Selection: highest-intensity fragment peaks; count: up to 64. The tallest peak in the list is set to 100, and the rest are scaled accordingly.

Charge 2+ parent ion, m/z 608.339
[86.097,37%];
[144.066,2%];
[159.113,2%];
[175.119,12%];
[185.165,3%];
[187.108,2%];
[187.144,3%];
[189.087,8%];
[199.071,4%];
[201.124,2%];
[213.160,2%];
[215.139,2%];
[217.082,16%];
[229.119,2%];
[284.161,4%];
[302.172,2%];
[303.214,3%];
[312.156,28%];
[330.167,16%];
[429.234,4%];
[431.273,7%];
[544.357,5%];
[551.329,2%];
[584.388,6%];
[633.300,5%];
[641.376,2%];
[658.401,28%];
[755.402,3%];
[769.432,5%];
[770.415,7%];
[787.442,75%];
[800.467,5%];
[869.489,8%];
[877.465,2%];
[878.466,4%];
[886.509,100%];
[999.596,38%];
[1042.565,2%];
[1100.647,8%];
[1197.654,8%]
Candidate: DTIVENIQKR
Conf.: near certain, 99%
Mods: none
Monoisotopic mass: 1214.6619 Da
Matched intensity: 90%
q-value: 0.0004
Protein: DNA polymerase alpha catalytic subunit (POLA1, P09884)
Residues: 1106-1115
Peak identities: 86.097 -> L/I immonium, 175.119 -> y1, 185.165 -> internal IV-CO, 187.144 -> internal TI-CO, 189.087 -> a2, 199.071 -> b2-H2O, 201.124 -> internal VE-CO, 213.160 -> internal IV, 215.139 -> internal TI, 217.082 -> b2, 229.119 -> internal VE, 302.172 -> a3, 303.214 -> y2, 312.156 -> b3-H2O, 330.167 -> b3, 429.234 -> b4, 431.273 -> y3, 544.357 -> y4, 641.376 -> y5-NH3, 658.401 -> y5, 769.432 -> y6-H2O, 770.415 -> y6-NH3, 787.442 -> y6, 869.489 -> y7-NH3, 886.509 -> y7, 999.596 -> y8, 1100.647 -> y9

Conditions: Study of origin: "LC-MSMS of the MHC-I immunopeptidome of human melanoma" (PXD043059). Taxon: Homo sapiens. Conditions of this sample: extract: MHC class I immunoprecipitated peptides. Protease treatment was omitted before the peptides were measured. The data come from orbitrap.